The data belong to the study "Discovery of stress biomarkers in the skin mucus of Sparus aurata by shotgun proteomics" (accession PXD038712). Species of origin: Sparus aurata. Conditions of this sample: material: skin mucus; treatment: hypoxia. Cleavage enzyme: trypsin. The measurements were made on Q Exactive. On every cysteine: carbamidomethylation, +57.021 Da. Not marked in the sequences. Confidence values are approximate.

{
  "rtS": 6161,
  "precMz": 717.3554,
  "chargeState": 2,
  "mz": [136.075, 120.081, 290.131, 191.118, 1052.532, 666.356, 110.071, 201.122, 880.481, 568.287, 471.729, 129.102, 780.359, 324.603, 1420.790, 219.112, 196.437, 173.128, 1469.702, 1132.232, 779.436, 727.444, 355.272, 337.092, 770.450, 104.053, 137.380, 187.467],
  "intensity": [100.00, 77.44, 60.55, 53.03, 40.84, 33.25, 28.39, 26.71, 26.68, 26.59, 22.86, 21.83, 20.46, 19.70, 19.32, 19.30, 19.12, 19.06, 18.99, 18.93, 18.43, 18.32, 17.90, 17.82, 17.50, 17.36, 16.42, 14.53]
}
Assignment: AFYGDTLVTGFSR
Confidence: 90%
Competing matches: none in contention
Mods: none | Monoisotopic mass: 1432.6987 Da | Intensity explained: 51% | Bonds covered: 5 of 12 | Source protein: Methylcrotonoyl-CoA carboxylase beta chain, mitochondrial (MCCC2, A0A671XJV2) | Species: Sparus aurata | Precursor neutral mass: 1432.696 Da | Residues the ladder does not order: A1-F2, G4-D5, V8-R13
Interpreted peaks: 136.075 imm Y | 120.081 imm F | 191.118 a2 | 1052.532 y10 | 666.356 y6 | 201.122 int(VT) | 880.481 y8 | 219.112 b2 | 173.128 int(VT-CO) | 779.436 y7